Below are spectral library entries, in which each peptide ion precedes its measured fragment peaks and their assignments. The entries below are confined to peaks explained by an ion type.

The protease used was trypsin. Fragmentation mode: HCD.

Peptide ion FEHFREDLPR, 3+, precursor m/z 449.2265
102.0536 5 E immonium
110.0695 16 H immonium
120.0792 58 F immonium
158.0906 6 y1-NH3
175.1172 32 y1
249.1211 30 a2
255.1450 9 y2-NH3
272.1701 11 y2
277.1167 5 b2
357.1892 37 y8+++
385.2537 38 y3
466.7503 51 y7++
526.7581 10 y8-NH3++
535.2798 100 y8++
590.7973 9 y9-H2O++
591.2945 9 y9-NH3++
599.8007 61 y9++
629.3210 8 y5
Reliability: secure, 99%

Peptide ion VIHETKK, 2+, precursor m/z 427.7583
84.0802 25 K-NH3 immonium
86.0960 30 L/I immonium
110.0709 32 H immonium
129.1013 81 y1-H2O
130.0856 20 y1-NH3
147.1121 49 y1
185.1642 100 a2
213.1598 22 b2
267.1076 30 int(HE)
312.6757 41 y5-H2O++
321.6811 84 y5++
350.2158 25 b3
376.2579 23 y3
378.2231 49 y6++
479.2597 15 b4
496.2486 18 int(HETK)
505.2938 30 y4
642.3560 99 y5
Reliability: secure, 98%

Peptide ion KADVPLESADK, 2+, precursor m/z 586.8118
84.0804 14 K-NH3 immonium
129.1017 36 y1-H2O
147.1119 14 y1
183.1114 9 b2-NH3
200.1380 9 b2
297.1565 8 b3-H2O
298.1416 8 b3-NH3
315.1701 13 b3
386.2393 13 a4
414.2341 27 b4
420.2075 13 y4
578.3016 30 parent-NH3++
613.2866 10 int(PLESAD)
759.3879 100 y7
858.4564 21 y8
973.4855 35 y9
1026.5111 13 b10
1044.5240 42 y10
Reliability: secure, 99%